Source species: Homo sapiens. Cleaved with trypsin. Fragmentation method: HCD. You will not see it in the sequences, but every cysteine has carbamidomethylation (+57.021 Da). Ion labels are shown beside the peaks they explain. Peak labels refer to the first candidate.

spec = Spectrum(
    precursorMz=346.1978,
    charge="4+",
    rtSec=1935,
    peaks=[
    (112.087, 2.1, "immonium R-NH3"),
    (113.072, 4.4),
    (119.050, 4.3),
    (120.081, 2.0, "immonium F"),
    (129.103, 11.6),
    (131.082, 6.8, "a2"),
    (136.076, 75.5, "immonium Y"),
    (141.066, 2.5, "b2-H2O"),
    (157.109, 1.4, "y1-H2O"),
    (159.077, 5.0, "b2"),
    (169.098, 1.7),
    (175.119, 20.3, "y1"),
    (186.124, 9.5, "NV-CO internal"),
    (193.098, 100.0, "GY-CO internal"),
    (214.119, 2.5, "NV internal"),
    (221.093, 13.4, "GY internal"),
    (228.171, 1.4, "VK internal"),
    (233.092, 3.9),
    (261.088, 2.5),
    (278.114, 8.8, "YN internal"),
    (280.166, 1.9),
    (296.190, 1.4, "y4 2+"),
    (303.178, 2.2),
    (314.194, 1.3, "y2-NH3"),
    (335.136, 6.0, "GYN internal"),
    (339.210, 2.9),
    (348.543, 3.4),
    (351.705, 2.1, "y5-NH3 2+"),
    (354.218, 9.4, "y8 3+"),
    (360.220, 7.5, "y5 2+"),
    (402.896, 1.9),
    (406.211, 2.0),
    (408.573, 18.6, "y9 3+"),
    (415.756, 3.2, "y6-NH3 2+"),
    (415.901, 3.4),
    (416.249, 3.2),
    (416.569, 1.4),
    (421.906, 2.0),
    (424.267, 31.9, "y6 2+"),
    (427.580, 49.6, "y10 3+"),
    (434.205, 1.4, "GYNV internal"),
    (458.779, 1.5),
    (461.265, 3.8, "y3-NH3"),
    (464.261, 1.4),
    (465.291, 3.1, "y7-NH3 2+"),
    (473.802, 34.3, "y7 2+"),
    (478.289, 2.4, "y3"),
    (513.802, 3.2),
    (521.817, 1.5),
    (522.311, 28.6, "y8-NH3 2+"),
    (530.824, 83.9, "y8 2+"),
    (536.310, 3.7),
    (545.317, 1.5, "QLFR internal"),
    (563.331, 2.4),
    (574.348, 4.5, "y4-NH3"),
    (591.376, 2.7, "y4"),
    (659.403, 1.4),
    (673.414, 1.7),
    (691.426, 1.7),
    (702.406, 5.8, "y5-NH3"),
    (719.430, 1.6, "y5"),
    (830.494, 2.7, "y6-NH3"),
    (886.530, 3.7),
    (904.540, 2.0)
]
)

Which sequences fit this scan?
TGYNVKQLFRR 99%

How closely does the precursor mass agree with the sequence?
The error is -0.4 ppm relative to the theoretical m/z of 346.1979.

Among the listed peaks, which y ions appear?
y1, y3, y4, y5, y6, y7, y8, y9 and y10.

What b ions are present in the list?
b2.